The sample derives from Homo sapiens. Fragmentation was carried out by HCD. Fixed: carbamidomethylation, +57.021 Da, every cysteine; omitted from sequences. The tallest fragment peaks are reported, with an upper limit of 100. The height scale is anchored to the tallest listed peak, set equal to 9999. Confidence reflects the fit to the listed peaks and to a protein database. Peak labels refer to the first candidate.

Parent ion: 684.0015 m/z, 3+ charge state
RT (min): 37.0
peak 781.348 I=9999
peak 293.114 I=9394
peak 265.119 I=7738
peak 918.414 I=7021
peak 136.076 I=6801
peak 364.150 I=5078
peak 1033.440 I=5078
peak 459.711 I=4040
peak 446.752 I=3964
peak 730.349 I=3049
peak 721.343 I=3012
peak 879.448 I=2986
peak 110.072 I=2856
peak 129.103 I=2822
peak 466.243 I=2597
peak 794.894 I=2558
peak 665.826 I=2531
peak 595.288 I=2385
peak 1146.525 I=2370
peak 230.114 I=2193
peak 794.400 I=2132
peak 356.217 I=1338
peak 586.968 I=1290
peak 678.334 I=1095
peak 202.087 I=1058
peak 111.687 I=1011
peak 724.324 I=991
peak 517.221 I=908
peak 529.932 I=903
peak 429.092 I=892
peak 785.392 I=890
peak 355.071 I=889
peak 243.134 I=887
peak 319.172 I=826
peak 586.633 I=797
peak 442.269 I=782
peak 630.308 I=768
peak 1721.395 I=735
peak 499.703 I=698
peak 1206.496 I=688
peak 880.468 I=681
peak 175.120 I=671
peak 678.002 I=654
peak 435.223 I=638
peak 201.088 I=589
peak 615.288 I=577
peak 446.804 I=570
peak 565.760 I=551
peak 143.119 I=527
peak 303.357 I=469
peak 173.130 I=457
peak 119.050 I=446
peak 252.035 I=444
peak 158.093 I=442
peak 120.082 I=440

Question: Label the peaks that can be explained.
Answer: 175.120 -> y1 +R | 319.172 -> y3 +SG | 466.243 -> y4 +F | 595.288 -> y5 +E | 724.324 -> y6 +E | 781.348 -> y7 +G | 918.414 -> y8 +H | 459.711 -> y8²⁺ | 1033.440 -> y9 +D | 517.221 -> y9²⁺ | 1146.525 -> y10 +I | 630.308 -> y11²⁺ +L | 665.826 -> y12²⁺ +A | 730.349 -> y13²⁺ +E | 794.400 -> y14²⁺ +K | 879.448 -> y16²⁺ +AV | 586.633 -> y16³⁺ | 293.114 -> b2 +YE | 364.150 -> b3 +A | 158.093 -> y1-NH3 | 721.343 -> y13-H2O²⁺ | 785.392 -> y14-H2O²⁺ | 265.119 -> a2 | 678.002 -> p-H2O³⁺ | 678.334 -> p-NH3³⁺ | 201.088 -> internal EA | 442.269 -> internal KEAL | 110.072 -> H immonium | 120.082 -> F immonium | 136.076 -> Y immonium | 586.968 -> y16³⁺ 13C | 794.894 -> y14²⁺ 13C

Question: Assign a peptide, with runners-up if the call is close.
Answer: YEAVKEALIDHGEEFSGR - confident